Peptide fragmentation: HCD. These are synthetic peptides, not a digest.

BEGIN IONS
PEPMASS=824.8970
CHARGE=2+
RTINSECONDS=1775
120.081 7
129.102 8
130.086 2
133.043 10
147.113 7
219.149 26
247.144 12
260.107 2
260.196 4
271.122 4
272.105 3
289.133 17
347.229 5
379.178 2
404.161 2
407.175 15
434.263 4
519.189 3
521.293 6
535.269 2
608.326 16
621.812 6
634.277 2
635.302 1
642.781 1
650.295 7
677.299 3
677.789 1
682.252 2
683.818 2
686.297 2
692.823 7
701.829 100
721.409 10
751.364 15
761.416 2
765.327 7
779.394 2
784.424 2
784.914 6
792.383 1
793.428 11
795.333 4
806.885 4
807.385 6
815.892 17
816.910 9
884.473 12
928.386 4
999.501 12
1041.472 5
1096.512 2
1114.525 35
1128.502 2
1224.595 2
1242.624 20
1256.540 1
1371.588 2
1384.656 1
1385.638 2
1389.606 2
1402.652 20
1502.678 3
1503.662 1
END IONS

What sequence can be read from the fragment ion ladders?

Neutral mass 1647.779 Da (precursor m/z 824.8970, 2+).

The y series is read from the C-terminus and starts from water plus a proton (19.018):
y1 147.113: +128.095 = K
y2 260.196: +113.083 = L/I
y3 347.229: +87.033 = S
y4 434.263: +87.034 = S
y5 521.293: +87.030 = S
y6 608.326: +87.033 = S
y7 721.409: +113.083 = L/I
y8 884.473: +163.064 = Y
y9 999.501: +115.028 = D
y10 1114.525: +115.024 = D
y11 1242.624: +128.099 = K
y12 1402.652: +160.028 = C(+57.02)
MH+ minus the last y ion: 246.13 = a gap that could be F + V

b series, N-terminal end first, starting from the mass of a proton (1.007):
b2 247.144: +246.137 = a gap that could be F + V
b3 407.175: +160.031 = C(+57.02)
b4 535.269: +128.094 = K
b5 650.295: +115.026 = D
b6 765.327: +115.032 = D
b7 928.386: +163.059 = Y
b8 1041.472: +113.086 = L/I
b9 1128.502: +87.030 = S
b? 1389.606: +261.104 = a gap that could be F + N
b? 1502.678: +113.072 = L/I
Delta mass, final b ion to full peptide (MH+ minus water): 128.10 = K

Sequence with mass gaps: [gap 246.137]C[Carbamidomethyl]KDDYLSSSSLK. Any L could be I.

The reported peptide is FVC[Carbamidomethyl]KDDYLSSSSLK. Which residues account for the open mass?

The gap of 246.137 is FV, calculated 246.137.
The peptide's calculated mass is 1647.781 Da.

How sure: very high
Matched peaks:
| m/z | ion |
|---|---|
| 120.081 | immonium F |
| 129.102 | y(1)-H2O |
| 130.086 | y(1)-NH3 |
| 133.043 | immonium C(cam) |
| 147.113 | y(1) |
| 219.149 | a(2) |
| 247.144 | b(2) |
| 260.107 | VC[Carbamidomethyl] internal |
| 260.196 | y(2) |
| 289.133 | C[Carbamidomethyl]K internal |
| 347.229 | y(3) |
| 379.178 | a(3) |
| 404.161 | C[Carbamidomethyl]KD internal |
| 407.175 | b(3) |
| 434.263 | y(4) |
| 519.189 | C[Carbamidomethyl]KDD internal |
| 521.293 | y(5) |
| 535.269 | b(4) |
| 608.326 | y(6) |
| 621.812 | y(11)++ |
| 642.781 | b(11)-H2O++ |
| 650.295 | b(5) |
| 686.297 | b(12)-H2O++ |
| 692.823 | y(12)-H2O++ |
| 701.829 | y(12)++ |
| 721.409 | y(7) |
| 751.364 | y(13)++ |
| 765.327 | b(6) |
| 815.892 | p-H2O++ |
| 884.473 | y(8) |
| 928.386 | b(7) |
| 999.501 | y(9) |
| 1041.472 | b(8) |
| 1096.512 | y(10)-H2O |
| 1114.525 | y(10) |
| 1128.502 | b(9) |
| 1242.624 | y(11) |
| 1371.588 | b(12)-H2O |
| 1385.638 | y(12)-NH3 |
| 1389.606 | b(12) |
| 1402.652 | y(12) |
| 1502.678 | b(13) |